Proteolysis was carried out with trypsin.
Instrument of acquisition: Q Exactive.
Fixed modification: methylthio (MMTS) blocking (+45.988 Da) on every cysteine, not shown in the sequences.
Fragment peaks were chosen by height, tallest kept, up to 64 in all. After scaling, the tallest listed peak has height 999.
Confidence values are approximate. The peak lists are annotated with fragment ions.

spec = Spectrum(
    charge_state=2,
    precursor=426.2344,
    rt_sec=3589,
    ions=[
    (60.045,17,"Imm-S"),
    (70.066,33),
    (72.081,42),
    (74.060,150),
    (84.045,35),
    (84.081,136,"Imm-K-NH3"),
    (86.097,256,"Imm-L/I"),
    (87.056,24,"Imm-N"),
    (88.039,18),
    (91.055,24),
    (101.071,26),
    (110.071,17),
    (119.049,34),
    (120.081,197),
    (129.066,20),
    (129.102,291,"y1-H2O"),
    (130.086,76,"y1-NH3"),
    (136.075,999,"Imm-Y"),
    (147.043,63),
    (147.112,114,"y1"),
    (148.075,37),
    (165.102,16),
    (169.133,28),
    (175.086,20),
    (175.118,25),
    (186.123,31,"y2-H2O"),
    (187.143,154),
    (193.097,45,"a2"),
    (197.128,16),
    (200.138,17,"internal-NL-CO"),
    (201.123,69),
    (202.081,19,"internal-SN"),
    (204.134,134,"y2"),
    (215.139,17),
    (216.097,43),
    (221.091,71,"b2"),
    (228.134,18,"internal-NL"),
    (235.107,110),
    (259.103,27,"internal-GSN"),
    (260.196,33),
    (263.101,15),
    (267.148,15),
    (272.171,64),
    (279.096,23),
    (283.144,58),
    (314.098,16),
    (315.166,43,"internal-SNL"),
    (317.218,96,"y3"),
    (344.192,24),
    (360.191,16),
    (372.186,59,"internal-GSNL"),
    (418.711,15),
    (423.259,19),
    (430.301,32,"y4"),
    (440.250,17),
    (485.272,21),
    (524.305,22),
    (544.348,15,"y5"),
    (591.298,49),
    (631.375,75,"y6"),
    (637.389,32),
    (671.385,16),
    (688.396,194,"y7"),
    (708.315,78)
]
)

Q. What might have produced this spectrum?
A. YGSNLLGK
Probability: 99%

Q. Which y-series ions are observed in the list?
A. y1, y2, y3, y4, y5, y6 and y7.

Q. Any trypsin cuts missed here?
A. Zero missed sites.